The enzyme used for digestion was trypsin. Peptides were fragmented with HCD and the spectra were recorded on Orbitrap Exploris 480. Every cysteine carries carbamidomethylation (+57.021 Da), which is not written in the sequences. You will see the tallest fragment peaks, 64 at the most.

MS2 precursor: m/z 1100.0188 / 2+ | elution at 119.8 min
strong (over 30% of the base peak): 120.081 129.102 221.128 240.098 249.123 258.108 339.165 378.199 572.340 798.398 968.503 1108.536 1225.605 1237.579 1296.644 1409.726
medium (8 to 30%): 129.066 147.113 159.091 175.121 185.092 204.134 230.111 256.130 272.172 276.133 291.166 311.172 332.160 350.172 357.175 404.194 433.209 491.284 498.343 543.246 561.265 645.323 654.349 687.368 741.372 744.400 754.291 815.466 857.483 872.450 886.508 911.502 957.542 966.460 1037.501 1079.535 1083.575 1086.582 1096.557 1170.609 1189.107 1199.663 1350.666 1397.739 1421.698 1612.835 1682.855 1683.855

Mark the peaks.
y1 +K	147.11
y2 +G	204.13
y3 +S	291.17
y4 +S	378.20
y5 +L	491.28
y6 +Y	654.35
y7 +S	741.37
y8 +G	798.40
y10 +GL	968.50
y11 +Q	1096.56
y12 +E	1225.61
y13 +A	1296.64
y14 +L	1409.73
b2 +EQ	258.11
b3 +V	357.18
y1-H2O	129.10
y11-NH3	1079.54
b2-H2O	240.10
b3-H2O	339.17
a2	230.11
immonium W	159.09

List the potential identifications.
EQVCSWLAEQGLGSYLSSGK
Chance of being right: 99%
Alternatives: none close
Further peaks fit a co-eluting peptide: TFTTQETITNAETAKEWFLEAAKDPSAVAK (3+, m/z 1100.22): b2 249.12, b3 350.17, y6 572.34, y7 687.37, y8 815.47, y10 957.54, y11 1086.58, y12 1199.66